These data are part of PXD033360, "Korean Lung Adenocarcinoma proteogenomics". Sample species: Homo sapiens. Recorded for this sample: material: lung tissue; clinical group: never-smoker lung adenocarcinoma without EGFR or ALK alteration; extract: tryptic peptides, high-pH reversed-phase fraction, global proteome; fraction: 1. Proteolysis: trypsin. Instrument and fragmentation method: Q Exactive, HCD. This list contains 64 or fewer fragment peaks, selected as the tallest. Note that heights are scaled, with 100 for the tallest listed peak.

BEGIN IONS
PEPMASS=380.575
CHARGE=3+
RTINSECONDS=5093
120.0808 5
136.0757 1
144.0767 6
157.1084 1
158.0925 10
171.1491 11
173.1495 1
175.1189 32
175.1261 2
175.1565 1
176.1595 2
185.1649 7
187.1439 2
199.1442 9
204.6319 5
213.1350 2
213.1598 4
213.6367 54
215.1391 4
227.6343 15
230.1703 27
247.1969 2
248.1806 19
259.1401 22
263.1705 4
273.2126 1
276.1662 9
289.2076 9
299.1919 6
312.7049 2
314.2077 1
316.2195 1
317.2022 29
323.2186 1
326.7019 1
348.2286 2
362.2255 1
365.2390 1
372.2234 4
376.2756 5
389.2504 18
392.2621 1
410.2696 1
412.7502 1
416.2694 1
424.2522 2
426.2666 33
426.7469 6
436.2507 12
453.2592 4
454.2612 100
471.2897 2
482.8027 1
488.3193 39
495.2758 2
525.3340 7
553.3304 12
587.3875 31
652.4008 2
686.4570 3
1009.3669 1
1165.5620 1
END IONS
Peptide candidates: {"[+229.1629]-SHVVVITR": 0.99}
Monoisotopic mass: 1138.7025 Da
Share of listed intensity explained: 76%
Bond coverage: 7 of 7
Protein's organism: Homo sapiens
Observed mass: 1138.703 Da
Fragment matches:
m/z 454.2612: b2
m/z 488.3193: y4
m/z 426.2666: a2
m/z 175.1189: y1
m/z 587.3875: y5
m/z 317.2022: b1
m/z 230.1703: tag ion
m/z 259.1401: y2-NH3
m/z 389.2504: y3
m/z 227.6343: b2++
m/z 436.2507: b2-H2O
m/z 553.3304: b3
m/z 171.1491: internal-VV-CO
m/z 158.0925: y1-NH3
m/z 289.2076: a1
m/z 199.1442: internal-VV
m/z 276.1662: y2
m/z 185.1649: internal-VI-CO
m/z 525.3340: a3
m/z 372.2234: y3-NH3
m/z 215.1391: internal-IT
m/z 213.1598: internal-VI
m/z 686.4570: y6
m/z 187.1439: internal-IT-CO
m/z 471.2897: y4-NH3
m/z 652.4008: b4
m/z 157.1084: y1-H2O
m/z 314.2077: internal-VIT
m/z 326.7019: b4++